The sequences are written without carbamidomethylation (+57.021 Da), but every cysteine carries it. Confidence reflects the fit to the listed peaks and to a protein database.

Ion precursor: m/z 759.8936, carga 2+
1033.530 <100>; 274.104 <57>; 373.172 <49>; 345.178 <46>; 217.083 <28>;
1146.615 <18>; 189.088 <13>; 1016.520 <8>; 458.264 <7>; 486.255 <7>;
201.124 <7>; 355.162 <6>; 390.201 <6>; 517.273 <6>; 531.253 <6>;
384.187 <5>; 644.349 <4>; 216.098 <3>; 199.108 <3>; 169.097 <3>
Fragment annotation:
  390.201 y3 +NEK
  1033.530 y9
  517.273 y9++
  1146.615 y10 +I
  217.083 b2 +SE
  274.104 b3 +G
  373.172 b4 +V
  486.255 b5 +I
  1016.520 b10
  355.162 b4-H2O
  189.088 a2
  345.178 a4
  458.264 a5
  169.097 PA internal
  216.098 SQ internal
  384.187 PASQ internal
Call: SEGVIPASQFLNEK - 0.90
Elemental formula: C67H107N17O23
Calculated monoisotopic mass: 1517.7726 Da
Precursor error: +0.0 ppm
Intensity explained: 95%
Bonds covered: 6 of 13

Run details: enzyme=trypsin. Measured on Q Exactive.